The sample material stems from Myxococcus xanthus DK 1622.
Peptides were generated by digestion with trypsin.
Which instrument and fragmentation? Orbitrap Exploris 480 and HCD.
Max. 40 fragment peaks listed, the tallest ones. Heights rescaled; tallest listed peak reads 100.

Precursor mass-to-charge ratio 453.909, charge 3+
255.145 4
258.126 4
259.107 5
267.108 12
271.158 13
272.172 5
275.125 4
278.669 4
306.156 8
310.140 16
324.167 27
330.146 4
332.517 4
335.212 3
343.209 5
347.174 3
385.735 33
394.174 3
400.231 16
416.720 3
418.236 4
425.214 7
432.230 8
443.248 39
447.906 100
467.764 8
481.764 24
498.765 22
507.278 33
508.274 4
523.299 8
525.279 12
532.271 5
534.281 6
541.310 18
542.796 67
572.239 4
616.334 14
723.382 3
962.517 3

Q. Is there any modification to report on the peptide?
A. No, there is none to report.

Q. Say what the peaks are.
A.
258.126	b2-H2O
259.107	b2-NH3
278.669	y5++
330.146	b3-NH3
335.212	y6++
347.174	b3
385.735	y7++
400.231	y4
443.248	y8++
447.906	parent-H2O+++
498.765	y9-NH3++
507.278	y9++
534.281	y10-NH3++
542.796	y10++
616.334	y11++

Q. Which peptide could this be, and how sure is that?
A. QFAQDTLRPGAR (prob. 99%)

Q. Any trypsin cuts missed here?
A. There are none.

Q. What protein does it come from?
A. Peptidase M16 (BHS09_00035, A0AAE6FU87), residues 438 to 449.